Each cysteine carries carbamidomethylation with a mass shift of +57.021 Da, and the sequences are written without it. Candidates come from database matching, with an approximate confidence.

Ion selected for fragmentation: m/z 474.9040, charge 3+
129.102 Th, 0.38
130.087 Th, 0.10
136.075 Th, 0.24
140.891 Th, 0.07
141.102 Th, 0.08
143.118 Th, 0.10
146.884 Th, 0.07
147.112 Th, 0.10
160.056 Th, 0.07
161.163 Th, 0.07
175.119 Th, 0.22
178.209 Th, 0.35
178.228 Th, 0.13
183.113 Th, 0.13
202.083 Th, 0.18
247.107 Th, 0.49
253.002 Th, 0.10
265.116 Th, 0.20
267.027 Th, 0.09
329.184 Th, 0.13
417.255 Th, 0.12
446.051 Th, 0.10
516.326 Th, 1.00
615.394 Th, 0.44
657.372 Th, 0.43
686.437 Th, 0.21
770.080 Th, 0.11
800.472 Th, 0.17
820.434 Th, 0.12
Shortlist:
1. EYSNENAVVK(gg)R	very strong, 99%
Molecular formula: C59H95N19O22
Calculated monoisotopic mass: 1421.6899 Da
Precursor mass error: +0.2 ppm
Share of listed intensity explained: 46%
Backbone bonds with an ion: 6 of 10
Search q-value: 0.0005
Protein match: Receptor-interacting serine/threonine-protein kinase 1 (RIPK1, Q13546)
Taxon: Homo sapiens
Residues whose order the peaks leave open: E1-E5
Fragment ions: [(136.08, "imm(Y)"), (175.12, "y1"), (202.08, "int. SN"), (265.12, "a2"), (417.26, "y2"), (516.33, "y3"), (615.39, "y4"), (686.44, "y5"), (800.47, "y6")]

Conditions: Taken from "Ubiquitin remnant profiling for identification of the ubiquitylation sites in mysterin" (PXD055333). The sample is from Homo sapiens. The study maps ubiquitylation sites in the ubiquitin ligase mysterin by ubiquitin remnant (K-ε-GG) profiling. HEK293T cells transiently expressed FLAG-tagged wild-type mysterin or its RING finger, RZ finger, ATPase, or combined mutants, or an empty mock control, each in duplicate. Conditions of this sample: strain: HEK293T; material: cells; genotype: mysterin wild type overexpression; extract: K-ε-GG ubiquitin remnant peptide enrichment. Protein cleavage by trypsin. The mass spectrometer used was Orbitrap Fusion Lumos, with HCD as the fragmentation method.